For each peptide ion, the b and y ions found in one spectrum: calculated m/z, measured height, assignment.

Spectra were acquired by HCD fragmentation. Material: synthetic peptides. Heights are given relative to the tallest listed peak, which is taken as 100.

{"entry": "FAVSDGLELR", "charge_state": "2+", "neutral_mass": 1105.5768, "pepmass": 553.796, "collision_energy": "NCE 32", "mass_to_charge": [175.119, 219.113, 288.203, 318.181, 405.213, 417.246, 444.743, 530.330, 587.351, 702.378, 789.410, 888.479, 959.516], "h": [9, 80, 17, 6, 1, 6, 1, 3, 38, 28, 100, 62, 18], "ion": ["y1", "b2", "y2", "b3", "b4", "y3", "y8 2+", "y4", "y5", "y6", "y7", "y8", "y9"]}

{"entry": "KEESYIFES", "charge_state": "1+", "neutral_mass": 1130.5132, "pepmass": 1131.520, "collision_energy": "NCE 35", "mass_to_charge": [235.092, 258.145, 382.161, 387.187, 474.219, 495.245, 637.283, 750.367, 897.435, 1026.478], "h": [4, 50, 8, 57, 31, 2, 100, 80, 28, 19], "ion": ["y2", "b2", "y3", "b3", "b4", "y4", "b5", "b6", "b7", "b8"]}

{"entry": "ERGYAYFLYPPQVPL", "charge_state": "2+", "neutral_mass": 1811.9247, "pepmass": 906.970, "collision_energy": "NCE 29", "mass_to_charge": [229.155, 328.223, 500.748, 553.334, 577.273, 582.280, 630.806, 650.387, 740.336, 792.896, 813.451, 887.405, 1000.489, 1163.552, 1260.605, 1485.716, 1584.785], "h": [100, 7, 2, 2, 1, 1, 1, 48, 3, 3, 2, 4, 12, 56, 1, 7, 18], "ion": ["y2", "y3", "b8 2+", "y5", "b5", "b9 2+", "b10 2+", "y6", "b6", "b13 2+", "y7", "b7", "b8", "b9", "b10", "b12", "b13"]}

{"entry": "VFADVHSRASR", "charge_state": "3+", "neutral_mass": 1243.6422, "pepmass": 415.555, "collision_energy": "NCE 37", "mass_to_charge": [175.119, 247.144, 262.151, 288.664, 333.188, 357.194, 406.728, 464.241, 499.760, 573.294, 576.321, 713.380], "h": [30, 7, 5, 2, 10, 21, 100, 17, 54, 34, 5, 3], "ion": ["y1", "b2", "y2", "y5 2+", "y3", "y6 2+", "y7 2+", "y8 2+", "y9 2+", "y10 2+", "y5", "y6"]}

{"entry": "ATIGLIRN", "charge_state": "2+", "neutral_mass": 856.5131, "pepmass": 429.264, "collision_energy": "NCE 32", "mass_to_charge": [173.092, 289.162, 402.246, 515.330, 572.352, 685.436, 786.483], "h": [15, 1, 19, 45, 12, 100, 11], "ion": ["b2", "y2", "y3", "y4", "y5", "y6", "y7"]}

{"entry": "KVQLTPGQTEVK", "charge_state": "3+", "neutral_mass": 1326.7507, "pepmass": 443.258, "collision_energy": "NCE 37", "mass_to_charge": [147.113, 178.618, 228.171, 246.181, 285.684, 356.229, 375.224, 379.706, 469.313, 476.271, 477.274, 570.361, 604.330, 661.352, 758.404], "h": [57, 3, 19, 74, 13, 68, 16, 37, 78, 51, 8, 21, 14, 83, 100], "ion": ["y1", "b3 2+", "b2", "y2", "b5 2+", "b3", "y3", "y7 2+", "b4", "y4", "b9 2+", "b5", "y5", "y6", "y7"]}

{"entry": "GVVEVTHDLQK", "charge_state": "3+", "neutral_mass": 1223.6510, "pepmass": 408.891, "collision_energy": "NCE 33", "mass_to_charge": [138.089, 147.113, 157.097, 256.166, 275.171, 320.674, 371.198, 388.255, 420.732, 485.254, 503.282, 534.788, 584.322, 640.341, 741.389, 840.457, 969.500], "h": [4, 69, 81, 6, 19, 37, 59, 43, 35, 30, 74, 15, 2, 81, 100, 57, 26], "ion": ["y2 2+", "y1", "b2", "b3", "y2", "y5 2+", "y6 2+", "y3", "y7 2+", "y8 2+", "y4", "y9 2+", "y10 2+", "y5", "y6", "y7", "y8"]}

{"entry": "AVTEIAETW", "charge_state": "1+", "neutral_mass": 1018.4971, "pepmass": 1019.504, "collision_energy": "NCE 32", "mass_to_charge": [171.113, 205.097, 272.160, 306.145, 401.203, 514.287, 585.324, 714.367], "h": [23, 10, 19, 24, 100, 30, 23, 7], "ion": ["b2", "y1", "b3", "y2", "b4", "b5", "b6", "b7"]}

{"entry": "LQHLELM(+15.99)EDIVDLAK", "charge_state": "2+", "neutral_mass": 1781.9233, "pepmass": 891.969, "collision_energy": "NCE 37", "mass_to_charge": [147.113, 218.150, 242.150, 331.234, 379.209, 446.261, 492.293, 545.329, 563.266, 621.336, 658.413, 734.420, 773.440, 881.455, 902.483, 1010.498, 1125.525, 1162.602, 1238.609, 1291.645, 1404.729], "h": [35, 49, 14, 25, 100, 35, 17, 21, 12, 28, 12, 15, 5, 8, 7, 4, 23, 4, 5, 6, 4], "ion": ["y1", "y2", "b2", "y3", "b3", "y4", "b4", "y5", "b9 2+", "b5", "y6", "b6", "y7", "b7", "y8", "b8", "b9", "y10", "b10", "y11", "y12"]}

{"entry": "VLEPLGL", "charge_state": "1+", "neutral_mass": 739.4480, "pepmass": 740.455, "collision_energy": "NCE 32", "mass_to_charge": [189.123, 213.160, 302.207, 342.202, 399.260, 439.255, 528.303, 552.339, 609.361], "h": [5, 18, 11, 7, 100, 6, 7, 4, 2], "ion": ["y2", "b2", "y3", "b3", "y4", "b4", "y5", "b5", "b6"]}